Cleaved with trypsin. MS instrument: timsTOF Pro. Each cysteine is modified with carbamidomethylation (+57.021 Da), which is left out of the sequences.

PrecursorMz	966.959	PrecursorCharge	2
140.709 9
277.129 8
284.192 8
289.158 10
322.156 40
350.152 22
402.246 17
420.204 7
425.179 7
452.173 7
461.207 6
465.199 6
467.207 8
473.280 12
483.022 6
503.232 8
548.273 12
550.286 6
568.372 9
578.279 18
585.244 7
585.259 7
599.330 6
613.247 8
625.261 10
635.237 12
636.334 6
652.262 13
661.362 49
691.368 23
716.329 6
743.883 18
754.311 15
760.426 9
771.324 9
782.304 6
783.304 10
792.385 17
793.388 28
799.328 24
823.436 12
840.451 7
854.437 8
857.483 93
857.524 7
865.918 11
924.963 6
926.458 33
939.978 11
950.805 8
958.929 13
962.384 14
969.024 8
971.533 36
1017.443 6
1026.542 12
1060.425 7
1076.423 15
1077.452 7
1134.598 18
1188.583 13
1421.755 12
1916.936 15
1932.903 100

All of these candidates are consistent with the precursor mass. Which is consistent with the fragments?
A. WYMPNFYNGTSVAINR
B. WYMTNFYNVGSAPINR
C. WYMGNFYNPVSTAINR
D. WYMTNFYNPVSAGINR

C, WYMGNFYNPVSTAINR.

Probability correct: 99%
Annotation: 289.158 is y2 | 322.156 is a2 | 350.152 is b2 | 402.246 is y3 | 425.179 is internal NFY | 473.280 is y4 | 635.237 is b5-NH3 | 652.262 is b5 | 661.362 is y6 | 760.426 is y7 | 771.324 is a6 | 782.304 is b6-NH3 | 792.385 is y14++ | 799.328 is b6 | 840.451 is y8-NH3 | 857.483 is y8 | 962.384 is b7 | 971.533 is y9 | 1076.423 is b8 | 1134.598 is y10 | 1932.903 is precursor